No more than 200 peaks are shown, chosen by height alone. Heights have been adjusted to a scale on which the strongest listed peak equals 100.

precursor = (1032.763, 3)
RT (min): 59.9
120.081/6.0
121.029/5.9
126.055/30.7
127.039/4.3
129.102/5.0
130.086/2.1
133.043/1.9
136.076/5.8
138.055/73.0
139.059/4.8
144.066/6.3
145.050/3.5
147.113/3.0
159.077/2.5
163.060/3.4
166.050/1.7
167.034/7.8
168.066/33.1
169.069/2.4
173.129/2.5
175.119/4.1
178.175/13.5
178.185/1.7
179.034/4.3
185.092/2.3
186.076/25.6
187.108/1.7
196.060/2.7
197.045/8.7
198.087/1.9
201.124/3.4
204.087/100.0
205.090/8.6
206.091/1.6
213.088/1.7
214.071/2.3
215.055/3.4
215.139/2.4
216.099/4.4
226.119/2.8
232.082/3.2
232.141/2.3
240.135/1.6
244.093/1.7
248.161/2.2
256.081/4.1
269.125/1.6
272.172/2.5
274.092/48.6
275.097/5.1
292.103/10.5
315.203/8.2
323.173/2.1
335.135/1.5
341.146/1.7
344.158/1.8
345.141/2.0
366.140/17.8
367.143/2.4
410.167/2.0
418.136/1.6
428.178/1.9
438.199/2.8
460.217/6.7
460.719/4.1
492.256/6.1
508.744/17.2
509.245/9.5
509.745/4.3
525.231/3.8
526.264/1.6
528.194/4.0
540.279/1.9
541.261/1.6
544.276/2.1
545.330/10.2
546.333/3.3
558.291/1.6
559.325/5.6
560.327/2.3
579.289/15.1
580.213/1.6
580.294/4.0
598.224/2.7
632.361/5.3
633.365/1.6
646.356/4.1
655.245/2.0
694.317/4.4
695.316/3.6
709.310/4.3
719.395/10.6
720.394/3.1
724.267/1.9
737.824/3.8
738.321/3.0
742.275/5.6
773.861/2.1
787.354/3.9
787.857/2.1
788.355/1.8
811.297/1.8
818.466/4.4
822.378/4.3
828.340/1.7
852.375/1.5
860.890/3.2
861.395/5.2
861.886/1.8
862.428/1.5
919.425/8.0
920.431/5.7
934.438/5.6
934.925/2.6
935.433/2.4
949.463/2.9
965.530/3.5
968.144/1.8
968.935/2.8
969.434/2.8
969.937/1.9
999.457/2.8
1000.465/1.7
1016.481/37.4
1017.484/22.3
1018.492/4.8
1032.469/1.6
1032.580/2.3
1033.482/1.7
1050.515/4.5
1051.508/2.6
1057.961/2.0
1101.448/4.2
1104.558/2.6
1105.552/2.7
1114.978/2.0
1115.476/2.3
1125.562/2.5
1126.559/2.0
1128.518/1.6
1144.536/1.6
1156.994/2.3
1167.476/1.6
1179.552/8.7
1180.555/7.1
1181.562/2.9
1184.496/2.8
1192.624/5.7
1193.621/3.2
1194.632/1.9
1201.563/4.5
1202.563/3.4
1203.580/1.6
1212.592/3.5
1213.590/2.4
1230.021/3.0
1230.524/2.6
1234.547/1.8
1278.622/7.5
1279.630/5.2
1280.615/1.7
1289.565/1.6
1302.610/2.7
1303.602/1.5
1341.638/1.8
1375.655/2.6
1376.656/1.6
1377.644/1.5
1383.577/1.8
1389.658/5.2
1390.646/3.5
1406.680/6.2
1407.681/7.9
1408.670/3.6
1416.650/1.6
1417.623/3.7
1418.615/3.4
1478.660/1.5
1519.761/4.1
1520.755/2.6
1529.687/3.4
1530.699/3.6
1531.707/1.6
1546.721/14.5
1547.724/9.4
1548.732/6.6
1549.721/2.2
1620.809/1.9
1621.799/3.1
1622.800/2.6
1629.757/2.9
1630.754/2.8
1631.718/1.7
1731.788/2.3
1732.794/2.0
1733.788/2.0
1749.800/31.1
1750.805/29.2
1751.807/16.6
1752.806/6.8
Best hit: GN(+1548.54)YSC(+57.02)FVSSPSITK at M+1 (confidence 0.90)
Formula: C126H199N21O66S; Calculated monoisotopic mass: 3094.2582 Da; Intensity explained: 48%; Bonds covered: 10 of 13; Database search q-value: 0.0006; Stretches of unproven order: G1-N2, P10-I12
Interpreted peaks: {"120.081": "immonium F", "129.102": "y1-H2O", "130.086": "y1-NH3", "133.043": "immonium C(cam)", "136.076": "immonium Y", "138.055": "HexNAc fragment", "139.059": "HexNAc fragment M+1", "144.066": "HexNAc fragment", "147.113": "y1", "168.066": "HexNAc-2H2O", "169.069": "HexNAc-2H2O M+1", "173.129": "int. SI-CO", "185.092": "int. SP", "186.076": "HexNAc-H2O", "187.108": "int. VS", "201.124": "int. SI", "204.087": "HexNAc", "205.090": "HexNAc M+1", "215.139": "int. IT", "248.161": "y2", "274.092": "NeuAc-H2O", "275.097": "NeuAc-H2O M+1", "292.103": "NeuAc", "366.140": "HexHexNAc", "367.143": "HexHexNAc M+1", "528.194": "Hex2HexNAc", "545.330": "y5", "546.333": "y5 M+1", "632.361": "y6", "633.365": "y6 M+1", "719.395": "y7", "720.394": "y7 M+1", "773.861": "Y0^2", "818.466": "y8", "965.530": "y9", "1125.562": "y10", "1126.559": "y10 M+1", "1212.592": "y11", "1213.590": "y11 M+1", "1375.655": "y12", "1376.656": "y12 M+1", "1546.721": "Y0", "1547.724": "Y0 M+1", "1548.732": "Y0 M+2", "1749.800": "Y1", "1750.805": "Y1 M+1", "1751.807": "Y1 M+2", "1752.806": "Y1 M+3"}

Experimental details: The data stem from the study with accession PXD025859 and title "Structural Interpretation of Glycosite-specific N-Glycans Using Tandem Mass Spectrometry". The sample: organism: Mus musculus; material: brain; treatment: hexosaminidase. enzyme=trypsin. Peptides were fragmented with HCD and the spectra were recorded on Orbitrap Fusion Lumos.